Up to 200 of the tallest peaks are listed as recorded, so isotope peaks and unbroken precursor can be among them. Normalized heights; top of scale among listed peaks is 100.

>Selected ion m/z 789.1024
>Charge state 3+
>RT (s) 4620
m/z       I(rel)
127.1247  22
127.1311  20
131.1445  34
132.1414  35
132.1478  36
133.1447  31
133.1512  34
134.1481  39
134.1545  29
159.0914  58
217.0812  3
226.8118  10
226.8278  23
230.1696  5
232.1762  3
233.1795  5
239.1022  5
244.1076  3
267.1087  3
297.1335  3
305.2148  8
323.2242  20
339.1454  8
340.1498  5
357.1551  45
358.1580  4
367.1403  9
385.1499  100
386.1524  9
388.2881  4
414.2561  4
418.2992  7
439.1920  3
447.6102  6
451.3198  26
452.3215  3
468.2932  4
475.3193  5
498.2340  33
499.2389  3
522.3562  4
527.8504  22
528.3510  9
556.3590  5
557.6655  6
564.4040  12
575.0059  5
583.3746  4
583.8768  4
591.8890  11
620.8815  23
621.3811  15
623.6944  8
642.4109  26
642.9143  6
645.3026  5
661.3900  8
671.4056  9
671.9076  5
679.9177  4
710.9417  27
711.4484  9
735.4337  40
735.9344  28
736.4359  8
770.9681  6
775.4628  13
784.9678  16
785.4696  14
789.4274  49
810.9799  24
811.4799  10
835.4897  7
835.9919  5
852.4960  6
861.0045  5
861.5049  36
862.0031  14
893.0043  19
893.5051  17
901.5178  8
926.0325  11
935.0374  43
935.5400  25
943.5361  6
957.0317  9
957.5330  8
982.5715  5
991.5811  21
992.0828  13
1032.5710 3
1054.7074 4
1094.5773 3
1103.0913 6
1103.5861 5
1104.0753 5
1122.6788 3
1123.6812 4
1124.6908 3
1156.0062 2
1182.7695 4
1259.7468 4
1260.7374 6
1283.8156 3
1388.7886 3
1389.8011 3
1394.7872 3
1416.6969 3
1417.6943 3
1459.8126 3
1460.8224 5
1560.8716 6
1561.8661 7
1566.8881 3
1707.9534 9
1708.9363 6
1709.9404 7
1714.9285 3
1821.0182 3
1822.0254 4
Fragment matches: y(2) +GY 239.10 | b(1) +(+304.21)-L 418.30 | b(2) +G 475.32 | b(4)^2 +FK(+304.21) 527.85 | b(5)^2 +G 556.36 | b(6)^2 +E 620.88 | b(7)^2 +T 671.41 | b(8)^2 +Q 735.43 | b(9)^2 +V 784.97 | b(10)^2 +T 835.49 | b(11)^2 +D 893.00 | b(12)^2 +Q 957.03 | tag ion 305.21 | reporter 127.12 | reporter 127.13 | reporter 131.14 | reporter 132.14 | reporter 132.15 | reporter 133.14 | reporter 133.15 | reporter 134.15 | reporter 134.15 | b(4)^2 iso1 528.35 | b(6)^2 iso1 621.38 | b(7)^2 iso1 671.91 | b(8)^2 iso1 735.93 | b(8)^2 iso2 736.44 | b(9)^2 iso1 785.47 | b(10)^2 iso1 835.99 | b(11)^2 iso1 893.51 | b(12)^2 iso1 957.53
Ranking: {"(+304.21)-LGFK(+304.21)GETQVTDQLTGY": "99%"}
Molecular formula: C94[13C]14H171N21[15N]4O33; Monoisotopic mass: 2364.2822 Da; Mass error: +1.3 ppm; Matched intensity: 37%; Backbone bonds with an ion: 12 of 15; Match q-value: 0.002; Order not fixed by the main ion series: F3-K4, L13-T14, G15-Y16

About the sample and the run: enzyme=trypsin. The instrument in this experiment was Orbitrap Fusion Lumos.